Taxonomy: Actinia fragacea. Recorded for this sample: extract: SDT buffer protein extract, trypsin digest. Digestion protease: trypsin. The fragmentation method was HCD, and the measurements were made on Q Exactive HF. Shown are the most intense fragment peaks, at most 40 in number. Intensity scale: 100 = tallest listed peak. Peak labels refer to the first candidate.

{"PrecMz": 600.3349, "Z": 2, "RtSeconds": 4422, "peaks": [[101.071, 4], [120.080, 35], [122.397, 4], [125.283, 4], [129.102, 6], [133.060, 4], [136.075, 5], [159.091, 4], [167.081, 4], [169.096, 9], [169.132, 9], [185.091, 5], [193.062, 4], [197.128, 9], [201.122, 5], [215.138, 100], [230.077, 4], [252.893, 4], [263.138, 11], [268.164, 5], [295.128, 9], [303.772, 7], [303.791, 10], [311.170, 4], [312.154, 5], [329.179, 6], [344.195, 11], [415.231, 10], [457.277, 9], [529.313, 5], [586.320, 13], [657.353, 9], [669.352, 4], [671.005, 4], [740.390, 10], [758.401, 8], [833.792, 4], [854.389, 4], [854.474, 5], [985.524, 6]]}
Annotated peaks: y2 +PV 215.138 | y3 +N 329.179 | b2 +AP 169.096 | b3 +V 268.164 | b4 +F 415.231 | b6 +LE 657.353 | b7 +T 758.401 | b9 +IN 985.524 | y2-H2O 197.128 | y3-H2O 311.170 | y3-NH3 312.154 | b7-H2O 740.390 | internal PVF 344.195 | internal PVFL 457.277 | internal PVFLE 586.320 | F immonium 120.080
Putative peptide: APVFLETINPV
ID confidence: 0.99
Modifications: none; Elemental formula: C57H90N12O16; Calculated mass: 1198.6598 Da; Mass error: -3.8 ppm; Cleavages seen: 7 of 10; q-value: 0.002; Protein match: Titin-like isoform X3 (LOC116288075, A0A6P8HDK5); Location: 4740-4750; Observed mass: 1198.655 Da; Peptide ends: one end was not made by the enzyme; Residues the ladder does not order: A1-P2, L5-E6, P10-V11